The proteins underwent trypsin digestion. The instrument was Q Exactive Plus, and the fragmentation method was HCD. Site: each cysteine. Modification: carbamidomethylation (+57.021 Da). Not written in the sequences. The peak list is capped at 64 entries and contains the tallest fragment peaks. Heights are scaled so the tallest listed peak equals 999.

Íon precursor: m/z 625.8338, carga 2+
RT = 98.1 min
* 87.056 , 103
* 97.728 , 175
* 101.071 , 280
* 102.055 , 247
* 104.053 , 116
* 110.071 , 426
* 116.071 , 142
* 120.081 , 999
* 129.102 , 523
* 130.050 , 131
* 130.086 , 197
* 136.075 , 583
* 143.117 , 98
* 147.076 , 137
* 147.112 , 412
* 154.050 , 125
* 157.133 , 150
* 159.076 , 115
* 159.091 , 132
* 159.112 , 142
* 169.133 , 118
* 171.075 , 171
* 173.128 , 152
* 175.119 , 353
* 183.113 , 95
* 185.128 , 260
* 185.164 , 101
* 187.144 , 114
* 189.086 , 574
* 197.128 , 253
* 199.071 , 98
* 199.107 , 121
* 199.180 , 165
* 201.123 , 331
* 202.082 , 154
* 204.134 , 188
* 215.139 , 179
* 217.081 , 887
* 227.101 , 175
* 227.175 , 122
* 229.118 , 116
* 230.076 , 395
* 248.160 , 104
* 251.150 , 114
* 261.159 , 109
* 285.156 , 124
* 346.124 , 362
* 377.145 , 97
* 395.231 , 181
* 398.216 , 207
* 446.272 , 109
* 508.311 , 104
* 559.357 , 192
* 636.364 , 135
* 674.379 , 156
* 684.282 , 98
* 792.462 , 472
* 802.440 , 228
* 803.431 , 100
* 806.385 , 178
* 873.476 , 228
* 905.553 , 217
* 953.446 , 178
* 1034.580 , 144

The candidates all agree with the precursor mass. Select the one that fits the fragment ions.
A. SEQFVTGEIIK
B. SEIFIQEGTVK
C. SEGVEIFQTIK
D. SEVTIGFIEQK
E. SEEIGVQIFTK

E
Matching the b and y ions to the spectrum gives 3 for A, 3 for B, 4 for C, 3 for D and 10 for E.

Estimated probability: 99%
Peak labels: Imm-Q at 101.071, Imm-E at 102.055, Imm-F at 120.081, y1-H2O+ at 129.102, y1-NH3+ at 130.086, y1+ at 147.112, a2+ at 189.086, b2-H2O+ at 199.071, b2+ at 217.081, y2+ at 248.160, int(GVQ) at 285.156, b3+ at 346.124, y3+ at 395.231, y4+ at 508.311, y5+ at 636.364, y7+ at 792.462, y8+ at 905.553, y9+ at 1034.580